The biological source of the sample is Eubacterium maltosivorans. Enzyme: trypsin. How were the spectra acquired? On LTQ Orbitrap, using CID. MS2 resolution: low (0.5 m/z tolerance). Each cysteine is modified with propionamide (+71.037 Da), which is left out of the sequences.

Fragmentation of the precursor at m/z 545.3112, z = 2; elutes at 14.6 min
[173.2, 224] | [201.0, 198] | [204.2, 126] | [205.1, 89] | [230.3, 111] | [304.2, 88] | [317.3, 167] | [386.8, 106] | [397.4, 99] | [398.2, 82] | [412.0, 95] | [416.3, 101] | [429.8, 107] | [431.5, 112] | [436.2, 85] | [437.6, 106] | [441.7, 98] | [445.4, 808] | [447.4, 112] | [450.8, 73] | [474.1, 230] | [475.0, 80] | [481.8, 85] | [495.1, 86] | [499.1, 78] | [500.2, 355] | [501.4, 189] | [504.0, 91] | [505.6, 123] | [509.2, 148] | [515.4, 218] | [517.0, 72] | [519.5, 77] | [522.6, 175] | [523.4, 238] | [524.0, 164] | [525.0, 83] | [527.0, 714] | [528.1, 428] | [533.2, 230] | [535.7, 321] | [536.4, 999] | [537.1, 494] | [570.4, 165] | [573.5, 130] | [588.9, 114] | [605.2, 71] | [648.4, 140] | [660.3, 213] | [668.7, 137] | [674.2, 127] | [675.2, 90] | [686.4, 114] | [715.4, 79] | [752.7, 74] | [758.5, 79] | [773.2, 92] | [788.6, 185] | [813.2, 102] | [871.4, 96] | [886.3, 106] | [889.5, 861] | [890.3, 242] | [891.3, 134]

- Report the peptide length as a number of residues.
  It has 10 residues.

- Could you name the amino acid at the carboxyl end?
  Lysine, symbol K.

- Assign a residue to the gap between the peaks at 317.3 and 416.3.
  The separation is 99.0, consistent with valine (V) at residue mass 99.1.

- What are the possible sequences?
  TVTKEDVLGK (confidence 0.99)

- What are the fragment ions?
  536.4 [prec-H2O++], 889.5 [y8+], 445.4 [y8++], 890.3 [y8+ isotope], 173.2 [a2+], 660.3 [y6+], 201.0 [b2+], 317.3 [y3+], 674.2 [b6+], 204.2 [y2+], 886.3 [b8+], 416.3 [y4+], 495.1 [y9++]

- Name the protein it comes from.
  Alkyl hydroperoxide reductase C (ahpC, A0A4P9CA12), residues 24 to 33.

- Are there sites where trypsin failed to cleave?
  1, after K4.

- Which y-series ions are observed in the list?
  y2, y3, y4, y6, y8 and y9.

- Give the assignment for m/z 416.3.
  At m/z 416.3 the ion is y4+, which denotes the last 4 residues (VLGK), charge 1+.